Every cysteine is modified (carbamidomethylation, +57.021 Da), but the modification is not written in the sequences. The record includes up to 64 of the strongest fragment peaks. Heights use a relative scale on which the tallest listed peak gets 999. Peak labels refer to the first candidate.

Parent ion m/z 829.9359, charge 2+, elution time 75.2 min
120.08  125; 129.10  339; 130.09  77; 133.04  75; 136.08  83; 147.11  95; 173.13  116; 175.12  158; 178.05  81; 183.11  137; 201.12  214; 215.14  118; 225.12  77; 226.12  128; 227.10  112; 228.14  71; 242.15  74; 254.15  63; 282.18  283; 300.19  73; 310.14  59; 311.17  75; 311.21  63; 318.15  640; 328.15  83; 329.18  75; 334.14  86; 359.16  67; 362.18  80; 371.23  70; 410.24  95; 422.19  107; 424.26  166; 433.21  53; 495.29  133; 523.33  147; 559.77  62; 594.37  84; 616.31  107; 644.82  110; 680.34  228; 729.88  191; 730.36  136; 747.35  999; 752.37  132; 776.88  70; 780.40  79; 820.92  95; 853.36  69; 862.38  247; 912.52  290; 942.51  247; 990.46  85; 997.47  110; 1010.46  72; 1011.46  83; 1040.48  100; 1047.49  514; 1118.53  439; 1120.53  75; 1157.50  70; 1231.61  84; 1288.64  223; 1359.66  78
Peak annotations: 175.12: y1, 422.19: y3, 747.35: y6, 862.38: y7, 990.46: y8, 1047.49: y9, 1118.53: y10, 559.77: y10(2+), 1231.61: y11, 616.31: y11(2+), 1288.64: y12, 644.82: y12(2+), 680.34: y13(2+), 729.88: y14(2+), 780.40: y15(2+), 201.12: b2, 300.19: b3, 371.23: b4, 912.52: b10, 183.11: b2-18, 282.18: b3-18, 410.24: b5-18, 523.33: b6-18, 594.37: b7-18, 173.13: a2, 820.92: precursor-18(2+), 228.14: internal VAG, 242.15: internal AGL, 329.18: internal TVAG, 133.04: immonium C(cam)
Putative peptide: VTVAGLAGKDPVQ(+0.98)CSR
Confidence: 99%
PTMs: deamidation on Q13 | Elemental formula: C69H119N21O24S | Theoretical neutral mass: 1657.8458 Da | Bonds covered: 12 of 15 | Taxon: Homo sapiens | Measured neutral mass: 1657.857 Da

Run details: Sample from Homo sapiens. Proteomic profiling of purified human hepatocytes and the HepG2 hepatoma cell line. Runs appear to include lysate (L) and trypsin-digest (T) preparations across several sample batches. Sample conditions: method: Q Exactive, LC-MS/MS. Cleavage enzyme: trypsin. The experiment used HCD for fragmentation.